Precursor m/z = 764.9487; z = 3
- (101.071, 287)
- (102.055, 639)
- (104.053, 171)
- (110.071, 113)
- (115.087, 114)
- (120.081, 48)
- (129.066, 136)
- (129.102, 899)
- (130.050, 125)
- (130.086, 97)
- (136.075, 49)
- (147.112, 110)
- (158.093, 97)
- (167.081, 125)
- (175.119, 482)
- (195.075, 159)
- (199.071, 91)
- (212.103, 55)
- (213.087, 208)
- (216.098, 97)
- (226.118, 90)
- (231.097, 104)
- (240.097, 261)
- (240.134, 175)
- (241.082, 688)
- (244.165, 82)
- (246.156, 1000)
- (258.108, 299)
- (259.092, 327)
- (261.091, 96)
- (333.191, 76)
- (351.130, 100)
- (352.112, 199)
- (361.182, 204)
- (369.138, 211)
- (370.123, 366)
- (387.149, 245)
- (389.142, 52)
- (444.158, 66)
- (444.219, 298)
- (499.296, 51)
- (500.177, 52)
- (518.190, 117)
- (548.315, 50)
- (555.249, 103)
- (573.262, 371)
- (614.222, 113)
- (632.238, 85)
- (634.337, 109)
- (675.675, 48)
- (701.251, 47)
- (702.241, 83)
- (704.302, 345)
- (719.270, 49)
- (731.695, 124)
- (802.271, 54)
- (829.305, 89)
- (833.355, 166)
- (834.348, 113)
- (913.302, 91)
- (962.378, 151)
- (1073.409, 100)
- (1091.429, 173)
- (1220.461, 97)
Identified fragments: 101.07 (a1) | 102.06 (imm(E)) | 104.05 (imm(M)) | 158.09 (y1-NH3) | 175.12 (y1) | 216.10 (int SQ) | 231.10 (int EE-CO) | 240.10 (b2-H2O) | 241.08 (b2-NH3) | 246.16 (y2) | 258.11 (b2) | 259.09 (int EE) | 261.09 (int EM) | 361.18 (y3) | 369.14 (b3-H2O) | 370.12 (b3-NH3) | 387.15 (b3) | 444.22 (y4-H3PO4) | 500.18 (b4-H2O) | 518.19 (b4) | 573.26 (y5-H3PO4) | 614.22 (b5-H2O) | 632.24 (b5) | 701.25 (b6-H2O) | 702.24 (b6-NH3) | 704.30 (y6-H3PO4) | 719.27 (b6) | 1091.43 (y9-H3PO4)
Candidate: QEEMNSQQEEEEMET(ph)DAR (very strong)
Mods: phosphorylation on T15 | Matched intensity: 62% | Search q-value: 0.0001 | Taxon: Homo sapiens

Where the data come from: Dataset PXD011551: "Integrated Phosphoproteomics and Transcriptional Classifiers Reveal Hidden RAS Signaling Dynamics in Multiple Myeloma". Sample origin: Homo sapiens. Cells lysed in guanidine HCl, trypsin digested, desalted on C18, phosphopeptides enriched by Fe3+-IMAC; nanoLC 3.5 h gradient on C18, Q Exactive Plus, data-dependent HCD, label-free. The sample: health: multiple myeloma; strain: AMO-1; extract: phosphopeptide enrichment (Fe3+-IMAC). Proteolysis was carried out with trypsin. Tandem mass spectra were obtained on Q Exactive Plus by means of HCD fragmentation.